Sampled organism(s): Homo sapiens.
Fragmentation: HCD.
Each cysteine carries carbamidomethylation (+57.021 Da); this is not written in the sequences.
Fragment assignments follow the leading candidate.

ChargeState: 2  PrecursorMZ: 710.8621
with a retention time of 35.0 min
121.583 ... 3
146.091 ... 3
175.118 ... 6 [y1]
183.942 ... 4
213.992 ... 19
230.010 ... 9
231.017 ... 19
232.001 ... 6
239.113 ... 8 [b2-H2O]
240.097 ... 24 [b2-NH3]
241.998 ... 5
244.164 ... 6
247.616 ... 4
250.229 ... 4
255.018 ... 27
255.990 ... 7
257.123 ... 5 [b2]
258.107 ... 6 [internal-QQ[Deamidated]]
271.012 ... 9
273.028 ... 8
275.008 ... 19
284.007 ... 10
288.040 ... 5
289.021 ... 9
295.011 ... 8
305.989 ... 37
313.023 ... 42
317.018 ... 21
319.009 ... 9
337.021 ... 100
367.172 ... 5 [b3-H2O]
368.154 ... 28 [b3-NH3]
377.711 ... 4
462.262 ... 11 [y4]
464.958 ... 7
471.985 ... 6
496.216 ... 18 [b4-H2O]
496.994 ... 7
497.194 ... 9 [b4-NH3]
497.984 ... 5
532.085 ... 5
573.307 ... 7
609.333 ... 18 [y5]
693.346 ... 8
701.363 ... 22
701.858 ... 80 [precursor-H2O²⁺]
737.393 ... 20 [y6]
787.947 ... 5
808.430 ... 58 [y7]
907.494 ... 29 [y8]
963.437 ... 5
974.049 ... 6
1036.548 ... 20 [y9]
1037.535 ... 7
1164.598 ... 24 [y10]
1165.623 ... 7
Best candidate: QQQQ[Deamidated]VAQFSTVR
Probability: 99%
Modifications: deamidation on Q4
Chemical formula: C60H97N19O21
Monoisotopic mass: 1419.7106 Da
Precursor mass error: -0.7 ppm
Matched intensity: 43%
Bonds covered: 8 of 11
Protein's organism: Homo sapiens
Residues whose order the peaks leave open: S9-V11